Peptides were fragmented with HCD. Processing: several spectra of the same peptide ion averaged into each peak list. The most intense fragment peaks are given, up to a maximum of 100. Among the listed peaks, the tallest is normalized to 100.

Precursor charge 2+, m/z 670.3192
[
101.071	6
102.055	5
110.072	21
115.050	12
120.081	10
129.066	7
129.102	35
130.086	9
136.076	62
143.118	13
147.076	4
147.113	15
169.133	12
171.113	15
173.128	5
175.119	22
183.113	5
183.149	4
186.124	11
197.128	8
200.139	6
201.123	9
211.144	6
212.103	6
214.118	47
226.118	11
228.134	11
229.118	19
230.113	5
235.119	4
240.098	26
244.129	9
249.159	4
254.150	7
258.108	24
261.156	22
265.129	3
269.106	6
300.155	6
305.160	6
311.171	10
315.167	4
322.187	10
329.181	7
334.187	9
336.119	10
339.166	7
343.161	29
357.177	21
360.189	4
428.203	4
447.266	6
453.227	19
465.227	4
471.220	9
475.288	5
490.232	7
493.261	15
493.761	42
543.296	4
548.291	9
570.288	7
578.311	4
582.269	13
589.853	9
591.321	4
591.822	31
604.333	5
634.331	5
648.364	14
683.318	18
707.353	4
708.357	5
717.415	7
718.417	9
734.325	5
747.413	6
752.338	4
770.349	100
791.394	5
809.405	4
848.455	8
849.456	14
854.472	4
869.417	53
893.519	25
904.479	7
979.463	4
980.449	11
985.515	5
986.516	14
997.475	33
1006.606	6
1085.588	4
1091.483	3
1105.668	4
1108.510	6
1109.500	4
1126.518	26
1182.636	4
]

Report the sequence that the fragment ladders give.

The 2+ precursor ion, m/z 670.3192, has neutral mass 1338.624 Da.

Series: y; read from: C-terminus; start: water plus a proton (19.018):
y1 175.119: +156.101 = R
y2 322.187: +147.068 = F
y3 453.227: +131.040 = M
y4 582.269: +129.042 = E
y5 683.318: +101.049 = T
y6 770.349: +87.031 = S
y7 869.417: +99.068 = V
y8 997.475: +128.058 = Q
y9 1126.518: +129.043 = E
Subtracting the last y ion from MH+: 213.11 = perhaps G + R, or N + V (order unknown)

The b series is read from the N-terminus and starts from a proton (1.007):
b ion 115.050: +114.043 = a gap consistent with N, or G + G
b ion 214.118: +99.068 = V
b ion 343.161: +129.043 = E
b ion 471.220: +128.059 = Q
b ion 570.288: +99.068 = V

So far the sequence reads {114.043}VEQVSTEMFR, with masses in place of the unread parts.

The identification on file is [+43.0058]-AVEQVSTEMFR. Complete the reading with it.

[+43.0058]-A weighs 114.043, for the gap of 114.043.
Peptide mass: 1338.624 Da (calculated).

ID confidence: firm, 99%
Ions assigned: 101.07 -> Imm-Q, 102.06 -> Imm-E, 115.05 -> b1, 120.08 -> Imm-F, 175.12 -> y1, 186.12 -> a2, 214.12 -> b2, 305.16 -> y2-NH3, 315.17 -> a3, 322.19 -> y2, 339.17 -> int(VEQ-H2O), 343.16 -> b3, 357.18 -> int(VEQ), 453.23 -> y3, 471.22 -> b4, 490.23 -> y8-H2O++, 570.29 -> b5, 582.27 -> y4, 683.32 -> y5, 752.34 -> y6-H2O, 770.35 -> y6, 869.42 -> y7, 979.46 -> y8-H2O, 980.45 -> y8-NH3, 997.48 -> y8, 1108.51 -> y9-H2O, 1109.50 -> y9-NH3, 1126.52 -> y9